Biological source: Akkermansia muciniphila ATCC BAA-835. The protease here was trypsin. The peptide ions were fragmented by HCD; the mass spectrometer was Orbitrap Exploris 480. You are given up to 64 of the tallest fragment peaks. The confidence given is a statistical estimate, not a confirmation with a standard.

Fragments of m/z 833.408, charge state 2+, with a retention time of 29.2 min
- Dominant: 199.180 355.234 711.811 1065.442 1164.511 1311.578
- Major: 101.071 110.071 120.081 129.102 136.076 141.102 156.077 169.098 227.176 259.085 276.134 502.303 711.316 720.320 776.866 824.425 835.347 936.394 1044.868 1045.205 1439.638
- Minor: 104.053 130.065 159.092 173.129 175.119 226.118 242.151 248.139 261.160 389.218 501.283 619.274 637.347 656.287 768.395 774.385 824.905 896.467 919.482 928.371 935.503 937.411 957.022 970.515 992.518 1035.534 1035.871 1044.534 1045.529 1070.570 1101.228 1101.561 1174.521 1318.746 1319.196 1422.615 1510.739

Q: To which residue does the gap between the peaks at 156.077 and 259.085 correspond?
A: The gap amounts to 103.008; the matching residue is cysteine (C) at residue mass 103.009.

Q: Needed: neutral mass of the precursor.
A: A neutral mass of 1664.801 Da follows from (m/z − 1.00728) × 2.

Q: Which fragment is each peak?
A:
1065.442  y9
1311.578  y11
1164.511  y10
355.234  b3
711.811  y12-NH3^2
199.180  a2
936.394  y8
101.071  imm Q
110.071  imm H
156.077  y1
720.320  y12^2
1439.638  y12
711.316  y12-H2O^2
227.176  b2
835.347  y7
120.081  imm F
776.866  y13^2
502.303  b4
276.134  int(QF)
259.085  y2
242.151  int(IQ)
1510.739  b13
1422.615  y12-NH3
656.287  y11^2
248.139  int(QF-CO)
619.274  y5
389.218  int(IQF)

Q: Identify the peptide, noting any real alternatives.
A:
1. IIQFVETSERGFCH, probability 0.99

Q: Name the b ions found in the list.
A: b2, b3, b4 and b13.

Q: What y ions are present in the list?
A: y1, y2, y5, y7, y8, y9, y10, y11, y12 and y13.

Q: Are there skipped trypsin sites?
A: 1 altogether: after R10.

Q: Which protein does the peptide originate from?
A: Acyl-[acyl-carrier-protein]--UDP-N-acetylglucosamine O-acyltransferase (lpxA, B2ULY0), residues 246 to 259.